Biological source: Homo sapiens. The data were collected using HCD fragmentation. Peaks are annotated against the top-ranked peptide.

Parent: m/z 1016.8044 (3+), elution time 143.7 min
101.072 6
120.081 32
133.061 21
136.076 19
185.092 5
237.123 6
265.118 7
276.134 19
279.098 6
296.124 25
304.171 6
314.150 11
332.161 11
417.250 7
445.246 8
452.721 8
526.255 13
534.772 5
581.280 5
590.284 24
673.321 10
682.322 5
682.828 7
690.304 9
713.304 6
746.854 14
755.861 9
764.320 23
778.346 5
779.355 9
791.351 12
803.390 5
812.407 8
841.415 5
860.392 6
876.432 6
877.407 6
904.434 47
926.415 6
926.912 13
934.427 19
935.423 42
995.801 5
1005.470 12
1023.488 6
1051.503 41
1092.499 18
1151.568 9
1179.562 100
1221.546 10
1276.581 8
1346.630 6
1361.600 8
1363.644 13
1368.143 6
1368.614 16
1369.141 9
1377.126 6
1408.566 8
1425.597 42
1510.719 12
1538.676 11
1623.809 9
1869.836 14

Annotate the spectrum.
y1 +N	133.06
y2 +Y	296.12
y6	764.32
y7 +I	877.41
y8 +G	934.43
y9 +A	1005.47
y10 +S	1092.50
y11 +E	1221.55
y13 +GM(+15.99)	1425.60
y13++	713.30
y14 +I	1538.68
y17 +PSF	1869.84
y17++	935.42
b5	690.30
b6 +T	791.35
b7 +L	904.43
b7++	452.72
b8 +F	1051.50
b8++	526.26
b9 +Q	1179.56
b9++	590.28
b11 +PS	1363.64
b11++	682.32
b12 +F	1510.72
b12++	755.86
b13 +I	1623.81
b13++	812.41
b24++	1377.13
y2-NH3	279.10
y13-CH4SO	1361.60
y13-NH3	1408.57
y17-H2O++	926.42
y17-NH3++	926.91
b9-H2O++	581.28
b11-NH3	1346.63
b11-H2O++	673.32
b12-H2O++	746.85
b13-H2O++	803.39
b24-H2O++	1368.14
b24-NH3++	1368.61
a9	1151.57
int PS	185.09
int TY-CO	237.12
int TY	265.12
int FQ	276.13
int PSF-H2O	314.15
int PSF	332.16
int PSFI	445.25
imm Q	101.07
imm F	120.08
imm Y	136.08
b11++ isotope	682.83

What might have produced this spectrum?
FRC(+57.02)PETLFQPSFIGM(+15.99)ESAGIHETTYN (confidence 99%)